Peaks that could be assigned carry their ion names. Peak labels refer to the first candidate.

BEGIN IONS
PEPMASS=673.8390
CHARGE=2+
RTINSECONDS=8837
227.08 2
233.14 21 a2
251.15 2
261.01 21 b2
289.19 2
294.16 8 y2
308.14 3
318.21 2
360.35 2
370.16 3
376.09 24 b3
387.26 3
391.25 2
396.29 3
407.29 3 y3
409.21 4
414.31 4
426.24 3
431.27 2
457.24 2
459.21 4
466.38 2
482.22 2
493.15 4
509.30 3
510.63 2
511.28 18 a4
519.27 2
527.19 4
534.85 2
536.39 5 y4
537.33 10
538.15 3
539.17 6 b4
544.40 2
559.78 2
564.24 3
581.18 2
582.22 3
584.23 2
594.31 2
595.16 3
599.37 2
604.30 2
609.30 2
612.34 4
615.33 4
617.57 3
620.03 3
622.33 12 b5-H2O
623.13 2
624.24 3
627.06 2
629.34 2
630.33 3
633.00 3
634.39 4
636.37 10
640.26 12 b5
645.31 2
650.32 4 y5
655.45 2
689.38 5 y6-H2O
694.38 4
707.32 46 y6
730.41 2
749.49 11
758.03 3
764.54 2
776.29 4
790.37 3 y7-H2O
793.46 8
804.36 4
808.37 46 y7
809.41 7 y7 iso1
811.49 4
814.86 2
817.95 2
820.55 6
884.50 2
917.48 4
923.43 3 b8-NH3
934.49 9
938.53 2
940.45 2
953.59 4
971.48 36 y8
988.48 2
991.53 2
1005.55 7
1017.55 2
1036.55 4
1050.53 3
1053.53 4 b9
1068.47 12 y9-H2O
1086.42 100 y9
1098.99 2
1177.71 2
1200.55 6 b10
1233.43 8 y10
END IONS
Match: IFDYTGNELFK (99%)
Elemental formula: C64H91N13O19
Calculated mass: 1345.6554 Da
Bonds covered: 10 of 10
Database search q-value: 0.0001
From protein: Eukaryotic translation initiation factor eIF2A family protein (CGC20_37435, A0A3S7WUM3)
Protein positions: 566-576
Taxon: Leishmania donovani

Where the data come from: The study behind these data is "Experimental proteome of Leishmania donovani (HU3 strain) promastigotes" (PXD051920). Material from Leishmania donovani was analysed. Sample details: strain: HU3; material: promastigote cells; time: mid-logarithmic growth phase; medium: RPMI with 10% fetal bovine serum and hemin. The digest was prepared with trypsin. Analysis was carried out on LTQ Orbitrap Velos. Expect fragment mass errors of up to 0.5 m/z.